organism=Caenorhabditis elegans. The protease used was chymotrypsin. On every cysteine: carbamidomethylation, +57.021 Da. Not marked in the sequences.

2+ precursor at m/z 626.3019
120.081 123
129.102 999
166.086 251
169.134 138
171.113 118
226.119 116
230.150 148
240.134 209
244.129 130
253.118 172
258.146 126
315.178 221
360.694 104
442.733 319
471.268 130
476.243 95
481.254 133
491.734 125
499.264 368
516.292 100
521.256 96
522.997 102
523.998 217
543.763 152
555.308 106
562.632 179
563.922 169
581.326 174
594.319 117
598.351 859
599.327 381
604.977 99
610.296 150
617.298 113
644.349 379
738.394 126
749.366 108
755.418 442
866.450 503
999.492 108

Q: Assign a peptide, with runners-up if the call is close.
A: RASPSQKEDSF, 0.99

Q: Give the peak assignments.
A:
866.45 b8-H2O+
755.42 b7+
499.26 b5+
442.73 b8++
166.09 y1+
315.18 b3+
253.12 y2+
543.76 b10++
610.30 b6-NH3+
481.25 b5-H2O+
471.27 a5+
738.39 b7-NH3+
491.73 b9-NH3++
120.08 imm F
617.30 prec-H2O++
999.49 b9+

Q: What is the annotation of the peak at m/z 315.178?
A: m/z 315.178 is b3+: the first 3 residues (RAS), charge 1+.